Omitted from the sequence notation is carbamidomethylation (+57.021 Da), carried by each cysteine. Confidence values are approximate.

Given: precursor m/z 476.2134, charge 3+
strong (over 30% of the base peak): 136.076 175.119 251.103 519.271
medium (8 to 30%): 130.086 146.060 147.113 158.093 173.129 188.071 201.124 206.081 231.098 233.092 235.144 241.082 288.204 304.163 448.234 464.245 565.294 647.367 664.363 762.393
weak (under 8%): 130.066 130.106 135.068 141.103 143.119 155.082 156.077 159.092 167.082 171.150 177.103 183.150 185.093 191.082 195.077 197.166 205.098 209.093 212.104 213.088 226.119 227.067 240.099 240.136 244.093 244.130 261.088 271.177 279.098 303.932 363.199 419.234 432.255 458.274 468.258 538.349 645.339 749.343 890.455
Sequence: DYEEQDKACIR
Reliability: high, 99%
Other contenders: -
Precursor error: -0.8 ppm
Bonds covered: 8 of 10
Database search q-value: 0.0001
Species: Equus caballus
Assignments: 136.076 (imm. Y), 158.093 (y1-NH3), 175.119 (y1), 244.093 (internal QD), 244.130 (internal DK), 251.103 (a2), 261.088 (b2-H2O), 271.177 (y2-NH3), 279.098 (b2), 288.204 (y2), 448.234 (y3), 519.271 (y4), 647.367 (y5), 762.393 (y6), 890.455 (y7)

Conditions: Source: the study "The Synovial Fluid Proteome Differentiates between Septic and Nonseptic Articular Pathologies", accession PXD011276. The sample originates from Equus caballus. Conditions of this sample: material: synovial fluid; health: healthy; collection: post mortem, abattoir; extract: ProteoMiner low-abundance protein enrichment, on-bead tryptic digest. Digestion of the proteins employed trypsin. Measurements were performed with Q Exactive as the instrument.